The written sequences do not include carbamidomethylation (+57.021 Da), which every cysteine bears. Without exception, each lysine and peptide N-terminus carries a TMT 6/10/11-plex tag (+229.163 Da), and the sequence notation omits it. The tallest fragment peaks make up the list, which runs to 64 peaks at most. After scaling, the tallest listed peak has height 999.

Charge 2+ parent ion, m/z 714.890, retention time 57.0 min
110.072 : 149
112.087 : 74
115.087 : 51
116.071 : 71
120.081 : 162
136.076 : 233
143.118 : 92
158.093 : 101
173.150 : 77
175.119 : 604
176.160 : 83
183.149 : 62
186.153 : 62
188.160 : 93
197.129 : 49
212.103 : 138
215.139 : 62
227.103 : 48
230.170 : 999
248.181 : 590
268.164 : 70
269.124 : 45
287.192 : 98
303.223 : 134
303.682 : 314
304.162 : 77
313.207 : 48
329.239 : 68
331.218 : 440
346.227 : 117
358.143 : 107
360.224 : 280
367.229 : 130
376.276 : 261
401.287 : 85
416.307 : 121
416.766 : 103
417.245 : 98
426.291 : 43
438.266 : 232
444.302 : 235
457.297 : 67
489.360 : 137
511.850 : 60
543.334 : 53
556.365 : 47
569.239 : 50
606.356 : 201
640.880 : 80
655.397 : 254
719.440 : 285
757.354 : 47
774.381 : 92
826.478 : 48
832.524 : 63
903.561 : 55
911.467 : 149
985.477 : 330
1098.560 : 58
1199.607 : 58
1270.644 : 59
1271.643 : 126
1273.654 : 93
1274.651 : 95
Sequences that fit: {"TIPNPMELER": "very high"}
PTMs: only the fixed ones; Elemental formula: C59[13C]4H106N15[15N]O19S; Matched intensity: 41%; Cleavages seen: 6 of 9; Protein: Nif11 domain-containing protein (Synpcc7942_2366, Q31KM3); Location: 73-82; Protein's organism: Synechococcus elongatus; Measured neutral mass: 1427.765 Da
Ions assigned:
imm. R-NH3: 112.09
y(1)-NH3: 158.09
y(1): 175.12
cleaved tag: 230.17
a(1): 303.22
y(2): 304.16
b(1): 331.22
int. PME: 358.14
a(2): 416.31
y(3): 417.25
b(2)-H2O: 426.29
b(2): 444.30
int. PNPME: 569.24
b(4): 655.40
y(6)-NH3: 757.35
y(6): 774.38
y(8): 985.48
y(9): 1098.56

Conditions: The sample material stems from Synechococcus elongatus PCC 7942 = FACHB-805. Recorded for this sample: strain: PCC 7942. Protein digestion was performed with trypsin. The instrument in this experiment was Q Exactive HF.